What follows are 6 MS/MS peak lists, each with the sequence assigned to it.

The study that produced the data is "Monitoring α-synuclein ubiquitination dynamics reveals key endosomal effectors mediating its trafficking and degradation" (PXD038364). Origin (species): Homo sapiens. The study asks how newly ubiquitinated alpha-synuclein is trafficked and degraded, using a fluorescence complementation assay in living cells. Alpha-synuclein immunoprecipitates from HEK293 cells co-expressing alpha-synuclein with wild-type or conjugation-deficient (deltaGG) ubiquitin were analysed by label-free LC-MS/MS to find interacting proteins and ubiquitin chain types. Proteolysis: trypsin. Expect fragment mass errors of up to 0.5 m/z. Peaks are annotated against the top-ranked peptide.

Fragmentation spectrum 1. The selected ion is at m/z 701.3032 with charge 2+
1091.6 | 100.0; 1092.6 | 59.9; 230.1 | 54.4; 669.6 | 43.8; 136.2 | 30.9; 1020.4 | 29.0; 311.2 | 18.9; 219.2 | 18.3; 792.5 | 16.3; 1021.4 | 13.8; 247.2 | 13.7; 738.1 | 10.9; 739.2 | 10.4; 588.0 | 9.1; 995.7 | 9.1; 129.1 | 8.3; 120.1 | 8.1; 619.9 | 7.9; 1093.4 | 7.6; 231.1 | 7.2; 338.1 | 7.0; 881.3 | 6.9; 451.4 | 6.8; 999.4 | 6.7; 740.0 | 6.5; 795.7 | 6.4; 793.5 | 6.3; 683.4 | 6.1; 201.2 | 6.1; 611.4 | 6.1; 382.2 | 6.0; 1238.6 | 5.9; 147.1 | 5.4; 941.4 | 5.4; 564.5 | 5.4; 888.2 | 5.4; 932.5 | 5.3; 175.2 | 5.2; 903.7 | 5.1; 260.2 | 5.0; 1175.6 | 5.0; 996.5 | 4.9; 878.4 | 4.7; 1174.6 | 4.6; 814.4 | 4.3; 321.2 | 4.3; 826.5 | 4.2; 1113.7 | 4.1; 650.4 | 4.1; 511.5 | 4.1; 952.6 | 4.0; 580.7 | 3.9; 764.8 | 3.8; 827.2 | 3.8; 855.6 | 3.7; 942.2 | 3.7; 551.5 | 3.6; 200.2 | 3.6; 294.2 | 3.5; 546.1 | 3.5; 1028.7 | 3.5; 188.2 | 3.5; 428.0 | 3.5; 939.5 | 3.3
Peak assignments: 175.2 [y1], 338.1 [y2], 451.4 [y3], 564.5 [y4], 792.5 [y5], 1020.4 [y6], 1091.6 [y7], 1238.6 [y8], 619.9 [y8 2+], 311.2 [b2], 382.2 [b3], 321.2 [y2-NH3], 793.5 [y5 isotope], 1021.4 [y6 isotope], 1092.6 [y7 isotope]
Match: YM[+15.9949]AC[+125.0477]C[+125.0477]LLYR
Assignment confidence: 0.90

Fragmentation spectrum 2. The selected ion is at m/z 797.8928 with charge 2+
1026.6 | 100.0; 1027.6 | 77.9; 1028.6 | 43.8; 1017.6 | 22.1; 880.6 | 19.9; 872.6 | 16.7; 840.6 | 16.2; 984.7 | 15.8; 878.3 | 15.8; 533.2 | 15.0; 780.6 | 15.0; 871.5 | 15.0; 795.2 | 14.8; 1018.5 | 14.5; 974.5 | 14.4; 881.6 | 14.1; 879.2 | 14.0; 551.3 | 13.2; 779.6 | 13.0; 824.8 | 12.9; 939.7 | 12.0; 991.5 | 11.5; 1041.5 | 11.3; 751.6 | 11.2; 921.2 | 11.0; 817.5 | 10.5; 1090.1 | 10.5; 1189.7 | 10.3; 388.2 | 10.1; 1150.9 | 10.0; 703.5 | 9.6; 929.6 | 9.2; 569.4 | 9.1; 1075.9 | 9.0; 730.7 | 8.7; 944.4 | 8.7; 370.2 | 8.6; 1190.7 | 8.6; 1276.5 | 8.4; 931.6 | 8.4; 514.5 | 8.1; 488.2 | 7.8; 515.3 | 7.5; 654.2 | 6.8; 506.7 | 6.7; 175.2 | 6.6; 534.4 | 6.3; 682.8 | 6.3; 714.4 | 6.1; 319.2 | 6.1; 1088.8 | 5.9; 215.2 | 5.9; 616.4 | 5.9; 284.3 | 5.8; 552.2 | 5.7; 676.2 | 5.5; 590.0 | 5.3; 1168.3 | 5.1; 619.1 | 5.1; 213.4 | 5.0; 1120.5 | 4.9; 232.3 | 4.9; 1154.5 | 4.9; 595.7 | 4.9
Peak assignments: 488.2 [y3], 616.4 [y4], 929.6 [y7], 1026.6 [y8], 1189.7 [y9], 1276.5 [y10], 175.2 [b2], 232.3 [b3], 319.2 [b4], 569.4 [b6], 388.2 [b5-H2O], 551.3 [b6-H2O], 552.2 [b6-H2O isotope], 1027.6 [y8 isotope], 1190.7 [y9 isotope]
Match: SSGSSYPSLLQC[+125.0477]LK
Assignment confidence: 0.90

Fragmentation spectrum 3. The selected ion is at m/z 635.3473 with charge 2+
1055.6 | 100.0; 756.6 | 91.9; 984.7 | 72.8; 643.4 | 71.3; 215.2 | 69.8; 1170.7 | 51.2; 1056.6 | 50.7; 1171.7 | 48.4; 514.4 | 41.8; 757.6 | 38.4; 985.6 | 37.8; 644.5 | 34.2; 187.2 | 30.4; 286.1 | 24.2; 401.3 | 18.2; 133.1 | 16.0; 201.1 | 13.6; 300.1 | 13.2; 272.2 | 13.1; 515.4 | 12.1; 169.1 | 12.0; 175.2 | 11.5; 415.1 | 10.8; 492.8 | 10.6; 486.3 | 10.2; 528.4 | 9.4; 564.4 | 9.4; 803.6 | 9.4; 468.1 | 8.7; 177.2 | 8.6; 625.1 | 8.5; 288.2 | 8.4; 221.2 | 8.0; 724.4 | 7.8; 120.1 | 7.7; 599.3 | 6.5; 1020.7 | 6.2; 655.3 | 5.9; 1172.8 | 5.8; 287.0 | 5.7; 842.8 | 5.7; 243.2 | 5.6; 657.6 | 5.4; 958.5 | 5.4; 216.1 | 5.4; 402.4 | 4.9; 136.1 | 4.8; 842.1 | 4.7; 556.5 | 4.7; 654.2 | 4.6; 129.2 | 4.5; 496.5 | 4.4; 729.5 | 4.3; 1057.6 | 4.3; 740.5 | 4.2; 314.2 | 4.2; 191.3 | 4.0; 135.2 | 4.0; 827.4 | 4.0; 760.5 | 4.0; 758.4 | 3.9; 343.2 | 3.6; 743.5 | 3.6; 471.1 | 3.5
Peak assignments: 175.2 [y1], 288.2 [y2], 401.3 [y3], 514.4 [y4], 643.4 [y5], 756.6 [y6], 984.7 [y7], 492.8 [y7 2+], 1055.6 [y8], 528.4 [y8 2+], 1170.7 [y9], 215.2 [b2], 286.1 [b3], 496.5 [y4-H2O], 187.2 [a2], 486.3 [a4], 599.3 [a5], 402.4 [y3 isotope], 515.4 [y4 isotope], 644.5 [y5 isotope], 757.6 [y6 isotope], 985.6 [y7 isotope], 1056.6 [y8 isotope]
Match: VDAC[+125.0477]LELLIR
Assignment confidence: 0.90

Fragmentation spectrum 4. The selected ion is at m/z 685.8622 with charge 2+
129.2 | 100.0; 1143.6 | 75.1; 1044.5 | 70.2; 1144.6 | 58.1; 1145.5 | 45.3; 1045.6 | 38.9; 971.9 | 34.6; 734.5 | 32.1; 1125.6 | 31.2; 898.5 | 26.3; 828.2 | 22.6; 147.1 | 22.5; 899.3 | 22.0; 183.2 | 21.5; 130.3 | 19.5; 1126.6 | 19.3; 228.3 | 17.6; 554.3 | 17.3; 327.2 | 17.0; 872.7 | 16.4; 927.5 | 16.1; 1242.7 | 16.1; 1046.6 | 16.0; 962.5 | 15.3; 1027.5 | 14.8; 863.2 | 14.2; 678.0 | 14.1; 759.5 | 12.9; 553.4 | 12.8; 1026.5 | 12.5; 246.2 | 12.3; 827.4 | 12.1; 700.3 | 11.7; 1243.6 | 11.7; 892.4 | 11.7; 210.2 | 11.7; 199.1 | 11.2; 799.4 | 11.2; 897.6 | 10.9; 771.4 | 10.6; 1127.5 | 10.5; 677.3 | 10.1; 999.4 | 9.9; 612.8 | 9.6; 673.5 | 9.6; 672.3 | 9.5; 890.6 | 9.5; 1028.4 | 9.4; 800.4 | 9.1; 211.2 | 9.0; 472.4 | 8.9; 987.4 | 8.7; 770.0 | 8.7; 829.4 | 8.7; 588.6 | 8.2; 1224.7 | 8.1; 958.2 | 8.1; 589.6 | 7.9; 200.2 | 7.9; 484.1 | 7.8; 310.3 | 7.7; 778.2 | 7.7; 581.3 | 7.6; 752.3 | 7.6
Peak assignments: 147.1 [y1], 246.2 [y2], 672.3 [y5], 759.5 [y6], 987.4 [y7], 1044.5 [y8], 1143.6 [y9], 1242.7 [y10], 228.3 [b2], 327.2 [b3], 927.5 [b7], 1026.5 [b8], 1125.6 [b9], 1224.7 [b10], 129.2 [y1-H2O], 1027.5 [y8-NH3], 210.2 [b2-H2O], 310.3 [b3-NH3], 1028.4 [y8-NH3 isotope], 1045.6 [y8 isotope], 1126.6 [b9 isotope], 1144.6 [y9 isotope], 1243.6 [y10 isotope]
Match: KVVGC[+125.0477]SC[+125.0477]VVVK
Assignment confidence: 0.90

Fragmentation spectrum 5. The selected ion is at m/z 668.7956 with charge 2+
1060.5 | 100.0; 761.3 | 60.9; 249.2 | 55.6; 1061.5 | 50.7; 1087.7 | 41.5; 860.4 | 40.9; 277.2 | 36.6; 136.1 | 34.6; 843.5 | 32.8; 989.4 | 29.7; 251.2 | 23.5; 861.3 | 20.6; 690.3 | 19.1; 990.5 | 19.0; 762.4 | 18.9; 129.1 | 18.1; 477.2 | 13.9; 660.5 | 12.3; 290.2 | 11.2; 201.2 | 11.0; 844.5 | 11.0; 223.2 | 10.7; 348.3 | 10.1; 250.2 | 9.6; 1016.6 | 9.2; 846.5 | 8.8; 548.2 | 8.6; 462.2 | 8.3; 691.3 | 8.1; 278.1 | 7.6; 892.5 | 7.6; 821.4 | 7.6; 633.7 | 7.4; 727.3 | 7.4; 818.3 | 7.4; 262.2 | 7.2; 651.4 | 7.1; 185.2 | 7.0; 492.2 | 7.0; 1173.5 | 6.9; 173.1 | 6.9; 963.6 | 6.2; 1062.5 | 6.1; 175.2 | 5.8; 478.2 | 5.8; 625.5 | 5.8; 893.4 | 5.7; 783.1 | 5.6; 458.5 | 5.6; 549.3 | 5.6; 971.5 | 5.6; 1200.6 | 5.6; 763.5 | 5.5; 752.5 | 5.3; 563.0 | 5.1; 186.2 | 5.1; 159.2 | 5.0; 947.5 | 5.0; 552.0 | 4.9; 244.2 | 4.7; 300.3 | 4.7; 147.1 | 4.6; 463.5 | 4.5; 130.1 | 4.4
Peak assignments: 175.2 [y1], 290.2 [y2], 462.2 [y4], 690.3 [y5], 761.3 [y6], 860.4 [y7], 989.4 [y8], 1060.5 [y9], 1173.5 [y10], 277.2 [b2], 348.3 [b3], 477.2 [b4], 971.5 [y8-H2O], 249.2 [a2], 478.2 [b4 isotope], 691.3 [y5 isotope], 762.4 [y6 isotope], 861.3 [y7 isotope], 990.5 [y8 isotope], 1061.5 [y9 isotope]
Match: YLAEVAC[+125.0477]GDDR
Assignment confidence: 0.90

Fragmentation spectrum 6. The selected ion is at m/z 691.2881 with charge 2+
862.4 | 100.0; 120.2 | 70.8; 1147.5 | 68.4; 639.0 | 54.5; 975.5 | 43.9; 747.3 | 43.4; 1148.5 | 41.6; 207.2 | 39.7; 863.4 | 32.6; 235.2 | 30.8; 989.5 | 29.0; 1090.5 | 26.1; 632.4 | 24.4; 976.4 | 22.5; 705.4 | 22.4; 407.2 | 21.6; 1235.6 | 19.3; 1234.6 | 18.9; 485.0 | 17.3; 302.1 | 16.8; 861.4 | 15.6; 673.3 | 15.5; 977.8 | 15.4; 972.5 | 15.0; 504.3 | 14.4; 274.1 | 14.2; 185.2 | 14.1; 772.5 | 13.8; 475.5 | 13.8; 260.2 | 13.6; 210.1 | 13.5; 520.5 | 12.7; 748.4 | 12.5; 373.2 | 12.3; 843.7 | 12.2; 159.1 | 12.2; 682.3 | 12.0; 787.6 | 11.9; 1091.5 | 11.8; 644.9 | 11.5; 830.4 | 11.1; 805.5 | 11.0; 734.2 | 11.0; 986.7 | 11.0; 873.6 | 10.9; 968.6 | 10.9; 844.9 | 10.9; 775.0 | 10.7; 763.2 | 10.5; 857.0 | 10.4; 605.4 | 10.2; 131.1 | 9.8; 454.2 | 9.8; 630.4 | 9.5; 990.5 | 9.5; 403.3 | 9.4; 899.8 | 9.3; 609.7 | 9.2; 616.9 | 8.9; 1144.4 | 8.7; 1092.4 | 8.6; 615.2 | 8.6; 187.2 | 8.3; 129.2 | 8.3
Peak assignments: 403.3 [y2], 504.3 [y3], 632.4 [y4], 747.3 [y5], 862.4 [y6], 975.5 [y7], 1090.5 [y8], 1147.5 [y9], 1234.6 [y10], 235.2 [b2], 407.2 [b4], 861.4 [b8-NH3], 207.2 [a2], 682.3 [precursor-H2O 2+], 748.4 [y5 isotope], 863.4 [y6 isotope], 976.4 [y7 isotope], 1091.5 [y8 isotope], 1148.5 [y9 isotope]
Match: FSGDLDDQTC[+125.0477]R
Assignment confidence: 0.90